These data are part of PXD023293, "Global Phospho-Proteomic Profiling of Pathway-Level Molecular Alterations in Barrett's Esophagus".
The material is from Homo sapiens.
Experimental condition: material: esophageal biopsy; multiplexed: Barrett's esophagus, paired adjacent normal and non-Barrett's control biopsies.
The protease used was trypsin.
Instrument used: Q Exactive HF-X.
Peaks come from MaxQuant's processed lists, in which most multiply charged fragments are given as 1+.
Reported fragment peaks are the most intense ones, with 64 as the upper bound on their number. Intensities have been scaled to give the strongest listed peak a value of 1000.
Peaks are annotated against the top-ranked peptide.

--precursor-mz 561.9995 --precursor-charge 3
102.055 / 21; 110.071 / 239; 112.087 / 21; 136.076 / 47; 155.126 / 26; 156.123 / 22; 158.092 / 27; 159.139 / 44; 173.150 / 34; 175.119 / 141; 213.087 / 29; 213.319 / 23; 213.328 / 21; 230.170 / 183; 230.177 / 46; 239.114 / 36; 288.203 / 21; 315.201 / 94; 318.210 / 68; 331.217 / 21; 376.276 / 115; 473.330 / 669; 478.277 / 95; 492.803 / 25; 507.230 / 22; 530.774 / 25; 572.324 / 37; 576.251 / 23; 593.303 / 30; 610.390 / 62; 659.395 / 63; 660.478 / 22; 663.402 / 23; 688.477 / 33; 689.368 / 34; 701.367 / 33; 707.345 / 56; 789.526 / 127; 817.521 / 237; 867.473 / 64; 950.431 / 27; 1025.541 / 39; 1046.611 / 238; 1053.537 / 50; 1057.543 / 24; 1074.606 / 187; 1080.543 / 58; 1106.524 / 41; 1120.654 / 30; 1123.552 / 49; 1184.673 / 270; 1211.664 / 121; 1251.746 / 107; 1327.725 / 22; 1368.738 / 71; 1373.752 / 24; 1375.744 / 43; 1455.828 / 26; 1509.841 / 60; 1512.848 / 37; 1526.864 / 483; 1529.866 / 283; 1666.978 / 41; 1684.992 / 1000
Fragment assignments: {"102.055": "Imm-E", "110.071": "Imm-H", "230.170": "cleaved tag", "331.217": "b1", "376.276": "y1", "473.330": "y2", "610.390": "y3", "660.478": "a2", "688.477": "b2", "789.526": "a3", "817.521": "b3", "867.473": "y5", "1046.611": "a5", "1074.606": "b5", "1211.664": "b6"}
Matches: {"(+229.16)-TK(+229.16)EPC(+57.02)HPK(+229.16)": 0.99}
Modifications: a TMT 6/10/11-plex tag on the N-terminus, a TMT 6/10/11-plex tag on K2, carbamidomethylation on C5 and a TMT 6/10/11-plex tag on K8
Formula: C66[13C]12H129N16[15N]3O19S
Calculated monoisotopic mass: 1682.9746 Da
Matched intensity: 37%
Order taken from the database: P4-C5